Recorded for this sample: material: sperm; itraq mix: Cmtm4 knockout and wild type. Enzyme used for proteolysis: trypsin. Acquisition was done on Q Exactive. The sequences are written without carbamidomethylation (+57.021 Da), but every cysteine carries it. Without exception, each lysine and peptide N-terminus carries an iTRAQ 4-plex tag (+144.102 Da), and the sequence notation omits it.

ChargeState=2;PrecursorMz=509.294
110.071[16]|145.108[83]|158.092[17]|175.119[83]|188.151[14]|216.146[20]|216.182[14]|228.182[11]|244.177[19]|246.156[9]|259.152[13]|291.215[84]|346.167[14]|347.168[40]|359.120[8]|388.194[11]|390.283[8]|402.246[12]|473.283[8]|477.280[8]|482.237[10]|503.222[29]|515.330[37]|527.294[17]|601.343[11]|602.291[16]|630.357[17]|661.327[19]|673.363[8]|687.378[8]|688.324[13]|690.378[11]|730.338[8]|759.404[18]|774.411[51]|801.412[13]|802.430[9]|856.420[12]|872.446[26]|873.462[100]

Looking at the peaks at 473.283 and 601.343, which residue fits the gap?
The spacing comes out at 128.060. That corresponds to glutamine (Q), residue mass 128.059.

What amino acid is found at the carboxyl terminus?
Residue: arginine (R).

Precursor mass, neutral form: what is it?
That works out to 1016.573 Da: (m/z − 1.00728) × 2.

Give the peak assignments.
* 175.119 = y1+ +R
* 673.363 = y5+
* 774.411 = y6+ +T
* 244.177 = b1+ +V
* 473.283 = b3+ +TQ
* 601.343 = b4+ +Q
* 158.092 = y1-NH3+
* 527.294 = y4-H2O+
* 216.182 = a1+
* 145.108 = whole tag

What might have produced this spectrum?
1. VTQQLER (95%)

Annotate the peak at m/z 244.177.
What appears at m/z 244.177 is b1+, namely the first residue (V), charge 1+.

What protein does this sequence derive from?
Charged multivesicular body protein 6 (Chmp6, P0C0A3), residues 37 to 43.

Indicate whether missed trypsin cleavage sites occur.
No missed cleavages.